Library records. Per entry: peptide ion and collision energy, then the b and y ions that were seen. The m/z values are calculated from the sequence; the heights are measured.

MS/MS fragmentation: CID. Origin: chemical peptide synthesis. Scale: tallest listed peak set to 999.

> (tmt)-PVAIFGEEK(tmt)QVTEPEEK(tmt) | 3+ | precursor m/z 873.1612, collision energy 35
(376.276) 218 <y1>
(426.291) 141 <b2>
(497.328) 256 <b3>
(505.318) 166 <y2>
(610.413) 269 <b4>
(634.361) 38 <y3>
(715.426) 295 <b9^2>
(731.414) 999 <y4>
(757.481) 205 <b5>
(773.448) 448 <y9^2>
(779.456) 435 <b10^2>
(814.502) 38 <b6>
(828.990) 845 <b11^2>
(837.969) 448 <y10^2>
(860.456) 218 <y5>
(879.514) 179 <b12^2>
(902.491) 13 <y11^2>
(931.001) 295 <y12^2>
(943.545) 922 <b7>
(961.504) 423 <y6>
(992.561) 38 <b14^2>
(1004.536) 487 <y13^2>
(1057.083) 243 <b15^2>
(1060.572) 410 <y7>
(1072.588) 166 <b8>
(1096.596) 282 <y15^2>
(1121.604) 128 <b16^2>
(1146.130) 128 <y16^2>
(1188.631) 77 <y8>
(1429.846) 26 <b9>
(1758.020) 26 <b12>
(1887.063) 38 <b13>

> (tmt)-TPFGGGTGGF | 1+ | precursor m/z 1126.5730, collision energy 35
(331.218) 40 <b1>
(495.220) 10 <y6>
(552.241) 70 <y7>
(575.339) 90 <b3>
(632.361) 90 <b4>
(689.382) 80 <b5>
(699.310) 30 <y8>
(746.403) 110 <b6>
(796.362) 999 <y9>
(847.451) 190 <b7>
(904.473) 160 <b8>
(961.494) 250 <b9>

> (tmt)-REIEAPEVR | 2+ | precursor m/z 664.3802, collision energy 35
(250.645) 20 <y4^2>
(274.187) 689 <y2>
(379.224) 20 <b4^2>
(386.271) 110 <b1>
(403.230) 30 <y3>
(414.742) 30 <b5^2>
(463.269) 40 <b6^2>
(500.283) 80 <y4>
(515.314) 50 <b2>
(527.790) 150 <b7^2>
(571.320) 569 <y5>
(577.324) 160 <b8^2>
(628.398) 90 <b3>
(700.362) 40 <y6>
(757.441) 559 <b4>
(813.446) 110 <y7>
(828.478) 100 <b5>
(925.530) 50 <b6>
(942.489) 170 <y8>
(1054.573) 999 <b7>
(1153.641) 130 <b8>

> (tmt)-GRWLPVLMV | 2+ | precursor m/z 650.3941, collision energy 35
(249.127) 40 <y2>
(371.732) 30 <b4^2>
(420.258) 50 <b5^2>
(443.293) 20 <b2>
(461.279) 20 <y4>
(469.792) 200 <b6^2>
(526.334) 869 <b7^2>
(558.332) 50 <y5>
(591.855) 999 <b8^2>
(629.372) 30 <b3>
(742.456) 110 <b4>
(938.577) 130 <b6>
(1051.661) 190 <b7>
(1182.702) 10 <b8>

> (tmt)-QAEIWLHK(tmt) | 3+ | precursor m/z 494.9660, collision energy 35
(188.642) 10 <y1^2>
(257.171) 599 <y2^2>
(313.713) 200 <y3^2>
(358.229) 20 <b1>
(376.276) 559 <y1>
(406.753) 150 <y4^2>
(429.266) 170 <b2>
(463.295) 360 <y5^2>
(513.335) 999 <y2>
(554.311) 220 <b7^2>
(558.308) 340 <b3>
(563.335) 110 <y7^2>
(626.419) 200 <y3>
(671.393) 579 <b4>
(812.498) 30 <y4>
(857.472) 370 <b5>
(970.556) 230 <b6>

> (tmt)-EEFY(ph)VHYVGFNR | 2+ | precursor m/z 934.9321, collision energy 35
(359.213) 240 <b1>
(378.195) 20 <y6^2>
(436.230) 50 <y3>
(446.725) 30 <y7^2>
(488.255) 370 <b2>
(493.252) 490 <y4>
(496.259) 30 <y8^2>
(557.744) 200 <b6^2>
(592.320) 460 <y5>
(617.774) 40 <y9^2>
(635.324) 140 <b3>
(639.276) 140 <b7^2>
(688.810) 180 <b8^2>
(691.308) 70 <y10^2>
(717.321) 120 <b9^2>
(755.383) 539 <y6>
(790.855) 70 <b10^2>
(847.876) 310 <b11^2>
(878.353) 490 <b4>
(892.442) 999 <y7>
(977.422) 330 <b5>
(991.511) 300 <y8>
(1114.481) 470 <b6>
(1234.541) 90 <y9>
(1277.544) 380 <b7>
(1376.613) 320 <b8>
(1381.609) 370 <y10>
(1433.634) 80 <b9>
(1510.651) 80 <y11>
(1580.702) 90 <b10>
(1694.745) 260 <b11>

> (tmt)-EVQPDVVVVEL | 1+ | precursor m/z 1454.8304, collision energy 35
(458.281) 70 <b2>
(459.281) 30 <y4>
(558.350) 30 <y5>
(586.340) 350 <b3>
(683.393) 10 <b4>
(798.419) 440 <b5>
(869.498) 40 <y8>
(897.488) 280 <b6>
(996.556) 390 <b7>
(997.556) 799 <y9>
(1095.625) 360 <b8>
(1096.625) 999 <y10>
(1194.693) 270 <b9>
(1323.736) 120 <b10>

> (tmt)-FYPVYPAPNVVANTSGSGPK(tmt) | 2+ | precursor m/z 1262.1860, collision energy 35
(376.276) 50 <y1>
(377.239) 100 <b1>
(473.328) 60 <y2>
(530.350) 90 <y3>
(540.302) 440 <b2>
(617.382) 40 <y4>
(637.355) 90 <b3>
(674.403) 110 <y5>
(728.901) 40 <y13^2>
(736.423) 440 <b4>
(761.435) 100 <y6>
(812.946) 80 <y15^2>
(862.483) 110 <y7>
(894.478) 100 <y16^2>
(899.486) 729 <b5>
(944.012) 10 <y17^2>
(976.526) 140 <y8>
(992.539) 110 <y18^2>
(996.539) 60 <b6>
(1047.563) 280 <y9>
(1067.576) 280 <b7>
(1146.632) 170 <y10>
(1245.700) 30 <y11>
(1278.672) 30 <b9>
(1359.743) 20 <y12>
(1377.740) 80 <b10>
(1456.796) 470 <y13>
(1476.809) 110 <b11>
(1527.833) 50 <y14>
(1547.846) 50 <b12>
(1624.886) 999 <y15>
(1661.889) 40 <b13>
(1762.937) 20 <b14>
(1787.949) 240 <y16>
(1849.969) 20 <b15>
(1887.017) 30 <y17>
(1906.990) 20 <b16>
(1984.070) 310 <y18>
(1994.022) 30 <b17>

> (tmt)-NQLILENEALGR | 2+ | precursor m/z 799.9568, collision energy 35
(232.140) 10 <y2>
(344.213) 270 <b1>
(345.224) 80 <y3>
(416.262) 350 <y4>
(472.272) 579 <b2>
(545.304) 80 <y5>
(585.356) 779 <b3>
(628.354) 20 <y11^2>
(659.347) 599 <y6>
(698.440) 999 <b4>
(788.390) 160 <y7>
(811.524) 390 <b5>
(901.474) 779 <y8>
(940.567) 579 <b6>
(1014.558) 709 <y9>
(1054.609) 140 <b7>
(1127.642) 450 <y10>
(1183.652) 330 <b8>
(1254.689) 180 <b9>
(1255.700) 300 <y11>
(1367.773) 80 <b10>
(1424.795) 120 <b11>

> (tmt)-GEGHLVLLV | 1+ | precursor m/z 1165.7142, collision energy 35
(416.234) 30 <b2>
(473.256) 20 <b3>
(610.315) 180 <b4>
(723.399) 390 <b5>
(750.487) 10 <y7>
(822.467) 679 <b6>
(935.551) 819 <b7>
(1048.635) 999 <b8>

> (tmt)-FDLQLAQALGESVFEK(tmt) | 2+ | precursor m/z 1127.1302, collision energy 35
(376.276) 999 <y1>
(377.239) 209 <b1>
(492.266) 465 <b2>
(505.318) 116 <y2>
(605.350) 186 <b3>
(652.387) 395 <y3>
(704.388) 186 <y11^2>
(733.408) 325 <b4>
(751.455) 186 <y4>
(824.959) 70 <y13^2>
(838.487) 349 <y5>
(846.492) 558 <b5>
(917.529) 511 <b6>
(967.530) 279 <y6>
(1024.551) 790 <y7>
(1045.588) 511 <b7>
(1116.625) 46 <b8>
(1137.635) 163 <y8>
(1208.672) 302 <y9>
(1229.709) 232 <b9>
(1336.731) 93 <y10>
(1407.768) 279 <y11>
(1415.773) 186 <b11>
(1502.805) 209 <b12>
(1520.852) 534 <y12>
(1601.874) 139 <b13>
(1761.995) 70 <y14>
(1877.022) 93 <y15>
(1877.985) 372 <b15>